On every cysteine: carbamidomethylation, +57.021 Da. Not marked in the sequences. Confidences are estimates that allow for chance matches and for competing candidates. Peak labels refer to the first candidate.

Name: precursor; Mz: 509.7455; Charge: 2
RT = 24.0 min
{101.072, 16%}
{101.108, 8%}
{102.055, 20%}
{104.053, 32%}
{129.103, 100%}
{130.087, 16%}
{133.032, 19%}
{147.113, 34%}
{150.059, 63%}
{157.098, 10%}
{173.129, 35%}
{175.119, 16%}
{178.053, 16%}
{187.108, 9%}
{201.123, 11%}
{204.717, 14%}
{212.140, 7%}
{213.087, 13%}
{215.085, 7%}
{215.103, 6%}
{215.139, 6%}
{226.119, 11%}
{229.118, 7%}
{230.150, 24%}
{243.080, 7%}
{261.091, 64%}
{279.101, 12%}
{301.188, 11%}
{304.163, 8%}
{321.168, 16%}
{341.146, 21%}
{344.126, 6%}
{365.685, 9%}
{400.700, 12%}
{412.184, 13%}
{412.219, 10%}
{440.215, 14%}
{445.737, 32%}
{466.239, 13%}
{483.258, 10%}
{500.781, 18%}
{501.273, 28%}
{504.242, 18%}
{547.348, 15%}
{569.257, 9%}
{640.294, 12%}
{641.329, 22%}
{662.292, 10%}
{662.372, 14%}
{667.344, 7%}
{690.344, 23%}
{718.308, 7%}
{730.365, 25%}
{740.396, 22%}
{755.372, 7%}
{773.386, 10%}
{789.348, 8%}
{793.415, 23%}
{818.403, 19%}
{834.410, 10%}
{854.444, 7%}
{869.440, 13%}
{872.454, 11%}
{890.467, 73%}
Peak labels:
m/z 150.059: y1+ +M
m/z 279.101: y2+ +E
m/z 718.308: y6+
m/z 789.348: y7+ +A
m/z 230.150: b2+ +TK
m/z 301.188: b3+ +A
m/z 641.329: b6+ +PQD
m/z 321.168: b6++
m/z 740.396: b7+ +V
m/z 869.440: b8+ +E
m/z 261.091: y2-H2O+
m/z 212.140: b2-H2O+
m/z 341.146: internal PQD
m/z 412.184: internal APQD
m/z 440.215: internal PQDV
m/z 569.257: internal PQDVE
m/z 101.072: imm(Q)
m/z 101.108: imm(K)
m/z 102.055: imm(E)
m/z 104.053: imm(M)
Sequences that fit: {"TKAPQDVEM": "very high, 98%"}
Explained intensity: 34%
Cleavages seen: 5 of 8
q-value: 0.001
Protein match: Uncharacterized protein C11orf98 (C11orf98, E9PRG8)
Residues: 108-116
Neutral mass: 1017.476 Da
Peptide ends: one end was not made by the enzyme

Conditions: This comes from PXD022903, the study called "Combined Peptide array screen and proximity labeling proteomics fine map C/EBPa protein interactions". Sampled organism(s): Homo sapiens. Sample details: strain: NB4; material: cells; extract: neutravidin pulldown of biotinylated proteins; method: BioID, label-free DDA, Q Exactive HF-X. Enzyme used for proteolysis: trypsin. Precursor fragmentation: HCD.